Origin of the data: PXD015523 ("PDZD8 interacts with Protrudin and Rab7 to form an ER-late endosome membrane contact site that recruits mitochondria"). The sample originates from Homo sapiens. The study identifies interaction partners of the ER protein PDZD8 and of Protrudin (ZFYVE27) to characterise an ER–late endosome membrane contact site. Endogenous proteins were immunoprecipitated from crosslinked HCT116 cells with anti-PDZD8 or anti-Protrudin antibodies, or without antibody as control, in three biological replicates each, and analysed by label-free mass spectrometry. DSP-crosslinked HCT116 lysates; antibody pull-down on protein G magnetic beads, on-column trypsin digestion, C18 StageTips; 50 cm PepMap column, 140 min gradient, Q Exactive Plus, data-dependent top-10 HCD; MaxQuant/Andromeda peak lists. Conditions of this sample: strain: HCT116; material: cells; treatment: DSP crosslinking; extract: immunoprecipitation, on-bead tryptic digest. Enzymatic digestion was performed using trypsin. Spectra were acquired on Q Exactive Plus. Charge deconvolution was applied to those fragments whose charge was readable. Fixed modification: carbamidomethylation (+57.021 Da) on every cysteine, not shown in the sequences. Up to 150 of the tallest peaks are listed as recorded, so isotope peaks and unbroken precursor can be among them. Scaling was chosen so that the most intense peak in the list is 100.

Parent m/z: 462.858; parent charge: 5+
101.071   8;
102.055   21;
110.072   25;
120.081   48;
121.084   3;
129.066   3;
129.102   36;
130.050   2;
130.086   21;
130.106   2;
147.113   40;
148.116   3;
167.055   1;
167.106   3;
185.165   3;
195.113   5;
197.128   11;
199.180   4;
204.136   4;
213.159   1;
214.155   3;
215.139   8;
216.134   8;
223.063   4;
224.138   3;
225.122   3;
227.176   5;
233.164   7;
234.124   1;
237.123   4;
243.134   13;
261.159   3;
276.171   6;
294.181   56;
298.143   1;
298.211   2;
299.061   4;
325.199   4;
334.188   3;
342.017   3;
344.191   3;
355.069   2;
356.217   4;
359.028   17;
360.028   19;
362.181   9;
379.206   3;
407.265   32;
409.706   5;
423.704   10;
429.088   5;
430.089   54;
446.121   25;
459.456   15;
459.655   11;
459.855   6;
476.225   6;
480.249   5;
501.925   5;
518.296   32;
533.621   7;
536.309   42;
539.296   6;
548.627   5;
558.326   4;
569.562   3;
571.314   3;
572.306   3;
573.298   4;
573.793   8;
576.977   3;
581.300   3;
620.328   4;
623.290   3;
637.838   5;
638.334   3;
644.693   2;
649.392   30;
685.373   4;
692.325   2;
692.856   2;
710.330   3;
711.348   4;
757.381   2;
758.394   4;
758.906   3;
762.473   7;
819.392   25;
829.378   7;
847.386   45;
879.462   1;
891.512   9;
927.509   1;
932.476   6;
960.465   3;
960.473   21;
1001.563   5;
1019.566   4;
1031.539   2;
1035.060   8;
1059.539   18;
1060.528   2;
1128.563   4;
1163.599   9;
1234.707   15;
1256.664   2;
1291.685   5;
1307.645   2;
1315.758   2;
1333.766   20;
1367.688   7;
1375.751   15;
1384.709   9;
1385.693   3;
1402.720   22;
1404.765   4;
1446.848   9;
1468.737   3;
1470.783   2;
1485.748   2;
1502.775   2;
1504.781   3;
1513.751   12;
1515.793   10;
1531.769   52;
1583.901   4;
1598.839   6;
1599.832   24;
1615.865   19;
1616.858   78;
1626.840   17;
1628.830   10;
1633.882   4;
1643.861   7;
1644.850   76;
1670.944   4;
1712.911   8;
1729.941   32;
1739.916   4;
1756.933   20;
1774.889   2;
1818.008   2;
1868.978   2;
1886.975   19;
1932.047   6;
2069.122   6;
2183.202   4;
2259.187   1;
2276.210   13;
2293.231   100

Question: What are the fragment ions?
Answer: b14-NH3 (1644.850) | y2 (294.181) | b13-NH3 (1531.769) | imm F (120.081) | b7-NH3 (847.386) | y4 (536.309) | y1 (147.113) | y1-H2O (129.102) | y4-H2O (518.296) | y3 (407.265) | y5 (649.392) | imm H (110.072) | b12-NH3 (1402.720) | y1-NH3 (130.086) | b8-NH3 (960.473) | imm E (102.055) | b15-H2O (1756.933) | y11 (1333.766) | b16-NH3 (1886.975) | b9-NH3 (1059.539) | y10 (1234.707) | parent-NH3^5 (459.456) | internal-EL (243.134) | parent-NH3^5 M+1 (459.655) | b7-H2O++ (423.704) | b3-NH3 (362.181) | y7 (891.512) | y12 (1446.848) | b10 (1163.599) | b10-NH3++ (573.793) | internal-EL-CO (215.139) | a1 (101.071) | internal-SK (216.134) | y17++ (1035.060) | y6 (762.473) | internal-LF-CO (233.164) | b14-H2O (1643.861) | y2-H2O (276.171) | parent-NH3^5 M+2 (459.855) | y17 (2069.122) | b4-NH3 (476.225) | y16 (1932.047) | y8-H2O (1001.563) | b11-NH3++ (637.838) | b8-H2O++ (480.249) | internal-LL (227.176) | b11 (1291.685) | y13 (1583.901) | b10-H2O++ (573.298) | internal-LL-CO (199.180) | y8 (1019.566) | internal-ELL (356.217) | y5++ (325.199) | y14 (1670.944) | y3++ (204.136) | b6-NH3 (710.330) | b3 (379.206) | internal-SKQ (344.191) | internal-LF (261.159) | b2-NH3 (225.122) | a2 (214.155) | internal-LV-CO (185.165) | b5-NH3 (623.290) | b2-H2O (224.138) | y1 M+1 (148.116) | imm F M+1 (121.084) | y16+++ (644.693) | y11-H2O (1315.758) | y15 (1818.008) | y1-H2O M+1 (130.106) | b15-NH3++ (879.462) | internal-LV (213.159)

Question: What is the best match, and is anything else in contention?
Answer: QIHNFSHLVSKQELLELFK (firm, 99%)

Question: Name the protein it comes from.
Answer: Large subunit GTPase 1 homolog (LSG1, Q9H089), residues 356 to 374.

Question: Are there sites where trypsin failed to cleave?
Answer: 1, namely after K11.